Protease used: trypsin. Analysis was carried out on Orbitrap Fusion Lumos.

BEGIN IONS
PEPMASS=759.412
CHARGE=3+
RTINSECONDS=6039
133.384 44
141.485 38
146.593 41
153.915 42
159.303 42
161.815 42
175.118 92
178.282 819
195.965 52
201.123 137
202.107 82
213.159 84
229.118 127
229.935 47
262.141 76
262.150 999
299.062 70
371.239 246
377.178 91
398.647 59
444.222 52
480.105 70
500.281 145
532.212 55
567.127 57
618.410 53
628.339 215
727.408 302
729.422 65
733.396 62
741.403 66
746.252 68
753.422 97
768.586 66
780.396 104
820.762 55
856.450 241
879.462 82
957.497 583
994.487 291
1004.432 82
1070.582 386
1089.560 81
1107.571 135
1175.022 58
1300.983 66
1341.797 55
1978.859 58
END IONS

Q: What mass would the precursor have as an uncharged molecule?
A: Taking the proton mass 1.00728 off the m/z and then multiplying by 3 gives 2275.214 Da.

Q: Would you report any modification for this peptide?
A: Yes, it carries oxidation on M4.

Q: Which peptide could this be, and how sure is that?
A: VLFM[Oxidation]TTAVDLVITEVQEPVR (0.99)

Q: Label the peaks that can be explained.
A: y1 (175.12) | internal DL-CO (201.12) | b2 (213.16) | internal DL (229.12) | y3 (371.24) | y4 (500.28) | y5 (628.34) | y6 (727.41) | b7 (780.40) | y7 (856.45) | b8 (879.46) | y8 (957.50) | b9 (994.49) | y9 (1070.58) | b10-H2O (1089.56) | b10 (1107.57)

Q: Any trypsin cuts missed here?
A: None.

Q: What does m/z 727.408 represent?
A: For m/z 727.408, the assignment is y6: the last 6 residues (VQEPVR), charge 1+.

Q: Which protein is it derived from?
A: Rab GTPase-activating protein 1 (RABGAP1, Q9Y3P9), residues 404 to 423.

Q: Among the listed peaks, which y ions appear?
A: y1, y3, y4, y5, y6, y7, y8 and y9.